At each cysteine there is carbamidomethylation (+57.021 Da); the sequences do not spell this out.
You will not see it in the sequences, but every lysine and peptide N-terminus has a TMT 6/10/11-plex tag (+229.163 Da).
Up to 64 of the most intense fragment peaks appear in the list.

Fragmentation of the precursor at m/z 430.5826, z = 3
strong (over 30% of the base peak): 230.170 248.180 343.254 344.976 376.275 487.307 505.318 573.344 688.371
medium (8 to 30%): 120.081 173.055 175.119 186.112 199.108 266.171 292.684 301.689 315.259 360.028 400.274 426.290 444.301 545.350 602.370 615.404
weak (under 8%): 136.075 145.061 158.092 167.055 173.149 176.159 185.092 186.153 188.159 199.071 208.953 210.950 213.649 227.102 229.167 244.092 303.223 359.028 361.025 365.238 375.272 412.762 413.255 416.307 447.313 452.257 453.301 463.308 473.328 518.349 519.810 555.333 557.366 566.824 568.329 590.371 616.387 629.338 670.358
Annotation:
y1 376.275
intact tag 230.170
y2 505.318
b4 688.371
b1 343.254
y2-H2O 487.307
b3 573.344
y3 602.370
b2 444.301
b2-H2O 426.290
y3^2 301.689
a1 315.259
a3 545.350
internal-PE-CO 199.108
y3-H2O^2 292.684
internal-PE 227.102
a2 416.307
b4-H2O 670.358
b3-H2O 555.333
Sequences that fit: {"LTEDPEK": "high, 98%"}
Formula: C51[13C]8H98N10[15N]2O19
Calculated monoisotopic mass: 1288.7280 Da
Mass error: -1.6 ppm
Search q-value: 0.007
Source protein: Nicotinate phosphoribosyltransferase (NAPRT, Q6XQN6)
Measured neutral mass: 1288.726 Da
Order not shown by the fragments: none

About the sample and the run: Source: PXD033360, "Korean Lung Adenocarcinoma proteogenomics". Origin (species): Homo sapiens. Experimental condition: material: lung tissue; clinical group: never-smoker lung adenocarcinoma without EGFR or ALK alteration; extract: tryptic peptides, high-pH reversed-phase fraction, global proteome; fraction: 1. Proteins were cut into peptides with trypsin. Instrument: Q Exactive (fragmentation by HCD).